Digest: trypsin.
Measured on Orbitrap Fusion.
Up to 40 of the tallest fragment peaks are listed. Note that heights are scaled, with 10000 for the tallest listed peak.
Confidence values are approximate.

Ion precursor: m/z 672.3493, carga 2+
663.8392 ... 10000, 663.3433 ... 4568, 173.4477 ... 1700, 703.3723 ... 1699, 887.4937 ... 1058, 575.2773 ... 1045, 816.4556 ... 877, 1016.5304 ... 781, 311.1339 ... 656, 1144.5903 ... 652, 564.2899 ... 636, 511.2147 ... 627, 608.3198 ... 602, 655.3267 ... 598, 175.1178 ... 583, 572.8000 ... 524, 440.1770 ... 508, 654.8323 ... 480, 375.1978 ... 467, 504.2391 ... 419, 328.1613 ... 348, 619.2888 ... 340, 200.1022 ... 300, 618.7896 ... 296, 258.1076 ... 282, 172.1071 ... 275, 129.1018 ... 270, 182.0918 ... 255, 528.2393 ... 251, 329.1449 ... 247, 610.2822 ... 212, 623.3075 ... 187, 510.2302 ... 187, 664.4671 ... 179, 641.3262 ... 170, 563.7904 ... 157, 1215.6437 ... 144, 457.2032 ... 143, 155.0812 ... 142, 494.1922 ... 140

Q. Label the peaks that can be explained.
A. 175.1178 (y1 +R), 375.1978 (y3 +AE), 504.2391 (y4 +E), 575.2773 (y5 +A), 703.3723 (y6 +K), 816.4556 (y7 +I), 887.4937 (y8 +A), 1016.5304 (y9 +E), 1144.5903 (y10 +Q), 572.8000 (y10^2), 608.3198 (y11^2 +A), 200.1022 (b2 +QA), 328.1613 (b3 +Q), 457.2032 (b4 +E), 528.2393 (b5 +A), 641.3262 (b6 +I), 563.7904 (y10-18^2), 564.2899 (y10-17^2), 182.0918 (b2-18), 311.1339 (b3-17), 440.1770 (b4-17), 510.2302 (b5-18), 511.2147 (b5-17), 623.3075 (b6-18), 172.1071 (a2), 663.3433 (precursor-18^2), 663.8392 (precursor-17^2), 258.1076 (int QE), 329.1449 (int AQE)

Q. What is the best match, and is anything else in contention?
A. {"QAQEAIKAEAER": "confident, 99%"}

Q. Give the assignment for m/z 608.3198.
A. Ion y11^2 is the peak at m/z 608.3198: the last 11 residues (AQEAIKAEAER), charge 2+.